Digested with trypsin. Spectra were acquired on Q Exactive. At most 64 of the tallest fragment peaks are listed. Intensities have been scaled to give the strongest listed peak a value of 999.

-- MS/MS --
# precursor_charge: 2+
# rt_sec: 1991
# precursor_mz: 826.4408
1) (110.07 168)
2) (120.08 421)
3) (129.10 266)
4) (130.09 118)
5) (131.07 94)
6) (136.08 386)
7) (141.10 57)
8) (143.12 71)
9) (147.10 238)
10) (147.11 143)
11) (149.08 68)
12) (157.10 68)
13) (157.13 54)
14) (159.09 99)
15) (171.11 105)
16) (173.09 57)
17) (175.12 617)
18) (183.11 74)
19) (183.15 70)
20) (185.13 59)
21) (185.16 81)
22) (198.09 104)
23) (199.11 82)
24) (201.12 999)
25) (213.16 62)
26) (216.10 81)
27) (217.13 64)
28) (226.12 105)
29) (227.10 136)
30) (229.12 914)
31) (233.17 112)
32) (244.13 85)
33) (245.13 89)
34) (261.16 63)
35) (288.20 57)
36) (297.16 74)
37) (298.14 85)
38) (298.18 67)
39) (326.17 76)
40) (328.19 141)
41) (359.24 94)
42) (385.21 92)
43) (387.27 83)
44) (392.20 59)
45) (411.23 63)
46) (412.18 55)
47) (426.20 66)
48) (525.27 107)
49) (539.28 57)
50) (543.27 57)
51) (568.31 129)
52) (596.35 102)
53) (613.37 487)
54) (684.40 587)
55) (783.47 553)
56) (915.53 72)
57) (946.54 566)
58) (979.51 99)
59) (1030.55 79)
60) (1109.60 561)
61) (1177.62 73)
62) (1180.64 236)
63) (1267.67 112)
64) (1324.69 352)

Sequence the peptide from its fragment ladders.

With m/z 826.4408 and charge 2+, the precursor has a neutral mass of 1650.867 Da.

The y series is read from the C-terminus and starts from water plus a proton (19.018):
y1 175.12: +156.10 = R
y2 288.20: +113.08 = L/I
y3 387.27: +99.07 = V
y5 613.37: +226.10 = possibly E + P
y6 684.40: +71.03 = A
y7 783.47: +99.07 = V
y8 946.54: +163.07 = Y
y9 1109.60: +163.06 = Y
y10 1180.64: +71.04 = A
y11 1267.67: +87.03 = S
y12 1324.69: +57.02 = G
Interval from the last y ion to the full peptide (MH+): 327.18 = residues left unassigned

b ladder, read from the N-terminal end, beginning with a proton (1.007):
b2 229.12: +228.11 = possibly D + L/I, or E + V, or M + P
b3 328.19: +99.07 = V
b4 385.21: +57.02 = G
b6 543.27: +158.06 = possibly A + S, or G + T

Result: (228.11 Da)VGSAYYVA(226.10 Da)VLR, incomplete where a mass is shown. Read L as L or I.

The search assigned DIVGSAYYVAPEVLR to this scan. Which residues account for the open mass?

228.11 = DI (calculated 228.111)
226.10 = PE (calculated 226.095)
Its calculated mass is 1650.862 Da, and the precursor gives 1650.867.

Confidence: 90%
Not ruled out: DLVGSAYYVAPEVLR [10%]
Peak labels (best match): 129.10 = VG-CO internal, 136.08 = immonium Y, 143.12 = VA-CO internal, 157.10 = VG internal, 171.11 = VA internal, 175.12 = y1, 185.16 = IV-CO internal, 198.09 = GSA-H2O internal, 199.11 = PE-CO internal, 201.12 = a2, 213.16 = IV internal, 216.10 = GSA internal, 226.12 = VGS-H2O internal, 227.10 = PE internal, 229.12 = b2, 244.13 = VGS internal, 288.20 = y2, 298.14 = APE internal, 326.17 = PEV internal, 328.19 = b3, 385.21 = b4, 387.27 = y3, 426.20 = YYV internal, 525.27 = b6-H2O, 543.27 = b6, 596.35 = y5-NH3, 613.37 = y5, 684.40 = y6, 783.47 = y7, 946.54 = y8, 1109.60 = y9, 1180.64 = y10, 1267.67 = y11, 1324.69 = y12